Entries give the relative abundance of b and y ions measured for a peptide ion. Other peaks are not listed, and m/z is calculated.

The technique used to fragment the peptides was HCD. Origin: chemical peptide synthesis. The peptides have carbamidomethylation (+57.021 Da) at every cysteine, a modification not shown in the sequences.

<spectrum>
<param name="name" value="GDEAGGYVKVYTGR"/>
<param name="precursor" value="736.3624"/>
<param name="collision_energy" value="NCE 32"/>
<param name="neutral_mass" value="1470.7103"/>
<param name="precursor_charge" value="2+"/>
<m_z>173.0557 175.1190 232.1404 302.0983 333.1881 373.1354 411.7452 430.1569 487.1783 493.2769 496.2514 521.7877 550.2984 585.8170 595.3198 650.2416 650.3383 707.8517 723.4148 749.3101 822.4832 877.4050 976.4734 985.5466 1042.5680 1099.5895 1139.5367 1170.6266 1240.5845 1299.6692</m_z>
<intensity>43 13 10 50 19 9 5 3 7 9 73 21 48 59 66 11 46 11 100 7 73 2 12 28 34 94 3 31 1 2</intensity>
<label>"b2" "y1" "y2" "b3" "y3" "b4" "y7++" "b5" "b6" "y8++" "y4" "y9++" "y10++" "y11++" "y5" "b7" "y12++" "y13++" "y6" "b8" "y7" "b9" "b10" "y8" "y9" "y10" "b11" "y11" "b12" "y12"</label>
</spectrum>

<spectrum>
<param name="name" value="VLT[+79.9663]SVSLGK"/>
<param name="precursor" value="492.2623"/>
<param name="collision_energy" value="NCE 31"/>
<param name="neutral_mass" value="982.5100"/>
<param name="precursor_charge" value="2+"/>
<m_z>147.1128 204.1343 213.1598 317.2183 394.1738 404.2504 442.7281 503.3188 590.3508 771.3648 884.4489</m_z>
<intensity>28 60 82 33 13 96 19 44 100 36 18</intensity>
<label>"y1" "y2" "b2" "y3" "b3" "y4" "y8++" "y5" "y6" "y7" "y8"</label>
</spectrum>

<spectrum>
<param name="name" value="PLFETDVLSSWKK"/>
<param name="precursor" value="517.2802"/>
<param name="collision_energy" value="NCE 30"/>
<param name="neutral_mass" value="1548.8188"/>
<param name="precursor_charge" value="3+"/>
<m_z>147.1128 211.1441 274.6632 275.2078 318.1792 358.2125 374.7213 424.2554 461.2871 481.7689 487.2551 532.2928 548.3191 588.3028 596.8140 635.3511 670.3483 703.3297 726.8903 748.4352 802.3981 847.5036 915.4822 962.5306 1063.5782 1192.6208</m_z>
<intensity>8 20 2 10 10 9 16 7 9 1 15 8 20 9 6 100 35 78 13 49 26 8 1 7 15 6</intensity>
<label>"y1" "b2" "y4++" "y2" "y5++" "b3" "y6++" "y7++" "y3" "y8++" "b4" "y9++" "y4" "b5" "y10++" "y5" "y11++" "b6" "y12++" "y6" "b7" "y7" "b8" "y8" "y9" "y10"</label>
</spectrum>

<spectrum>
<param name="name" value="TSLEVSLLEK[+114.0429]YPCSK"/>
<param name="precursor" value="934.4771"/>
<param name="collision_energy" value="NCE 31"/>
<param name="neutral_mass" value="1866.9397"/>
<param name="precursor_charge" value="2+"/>
<m_z>147.1128 189.0870 234.1448 302.1711 394.1755 431.2137 491.2282 530.2820 617.3141 654.2916 669.8397 719.3740 730.3981 840.4373 843.4822 896.4294 972.5248 1025.4720 1138.5562 1251.6401 1338.6722 1377.7261 1437.7406 1566.7832</m_z>
<intensity>3 8 5 9 8 37 100 9 5 36 2 2 5 3 4 25 2 39 40 16 43 2 13 7</intensity>
<label>"y1" "b2" "y2" "b3" "y3" "b4" "y4" "b5" "b6" "y5" "y10++" "y11++" "b7" "y13++" "b8" "y6" "b9" "y7" "y8" "y9" "y10" "b11" "y11" "y12"</label>
</spectrum>

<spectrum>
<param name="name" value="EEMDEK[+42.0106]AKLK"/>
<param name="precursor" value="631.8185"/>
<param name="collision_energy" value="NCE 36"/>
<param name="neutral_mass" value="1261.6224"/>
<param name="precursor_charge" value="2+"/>
<m_z>147.1128 259.0925 260.1969 379.7422 388.2918 390.1329 437.2556 459.3289 502.7759 567.2972 629.4344 634.2025 758.4771 804.3080 873.5040 1004.5445 1116.5242 1133.5870</m_z>
<intensity>53 75 52 6 43 2 13 53 25 6 56 2 52 2 100 60 2 2</intensity>
<label>"y1" "b2" "y2" "y6++" "y3" "b3" "y7++" "y4" "y8++" "y9++" "y5" "b5" "y6" "b6" "y7" "y8" "b9" "y9"</label>
</spectrum>